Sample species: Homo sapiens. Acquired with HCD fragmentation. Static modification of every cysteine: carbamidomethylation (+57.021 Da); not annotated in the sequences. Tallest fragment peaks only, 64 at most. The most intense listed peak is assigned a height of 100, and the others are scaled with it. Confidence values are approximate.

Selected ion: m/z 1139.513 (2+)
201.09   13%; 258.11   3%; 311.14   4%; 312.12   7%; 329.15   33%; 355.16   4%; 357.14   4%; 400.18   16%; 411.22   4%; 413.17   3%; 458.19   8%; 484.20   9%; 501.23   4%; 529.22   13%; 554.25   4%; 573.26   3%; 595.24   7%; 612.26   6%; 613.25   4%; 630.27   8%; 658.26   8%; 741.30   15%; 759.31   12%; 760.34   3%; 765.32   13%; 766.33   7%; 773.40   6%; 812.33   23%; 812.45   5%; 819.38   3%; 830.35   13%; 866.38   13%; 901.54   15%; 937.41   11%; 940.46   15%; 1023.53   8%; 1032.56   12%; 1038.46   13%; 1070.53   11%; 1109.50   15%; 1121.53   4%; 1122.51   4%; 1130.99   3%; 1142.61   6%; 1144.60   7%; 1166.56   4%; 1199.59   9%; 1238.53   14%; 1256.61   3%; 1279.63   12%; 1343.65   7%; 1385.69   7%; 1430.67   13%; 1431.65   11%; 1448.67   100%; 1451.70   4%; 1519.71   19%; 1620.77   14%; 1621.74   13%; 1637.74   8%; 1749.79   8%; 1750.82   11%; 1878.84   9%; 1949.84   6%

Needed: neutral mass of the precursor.
2277.011 Da. Working: subtract the proton mass 1.00728 from the m/z, then multiply by 2.

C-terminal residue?
S, that is, serine.

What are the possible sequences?
AEQAEETAPIEATATKEEEGSS, 99%

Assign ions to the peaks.
| m/z | ion |
|---|---|
| 201.09 | b2 |
| 258.11 | int EQ |
| 311.14 | b3-H2O |
| 312.12 | b3-NH3 |
| 329.15 | b3 |
| 400.18 | b4 |
| 411.22 | int APIE |
| 458.19 | int EQAE |
| 501.23 | a5 |
| 529.22 | b5 |
| 630.27 | a6 |
| 658.26 | b6 |
| 741.30 | b7-H2O |
| 759.31 | b7 |
| 765.32 | y7 |
| 812.33 | b8-H2O |
| 830.35 | b8 |
| 866.38 | y8 |
| 937.41 | y9 |
| 1038.46 | y10 |
| 1109.50 | y11 |
| 1130.99 | precursor-NH3++ |
| 1238.53 | y12 |
| 1430.67 | y14-H2O |
| 1431.65 | y14-NH3 |
| 1448.67 | y14 |
| 1519.71 | y15 |
| 1620.77 | y16 |
| 1749.79 | y17 |
| 1878.84 | y18 |
| 1949.84 | y19 |

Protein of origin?
Mitochondrial intermembrane space import and assembly protein 40 (CHCHD4, Q8N4Q1), residues 121 to 142.

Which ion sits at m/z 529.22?
m/z 529.22: b5, the first 5 residues (AEQAE), charge 1+.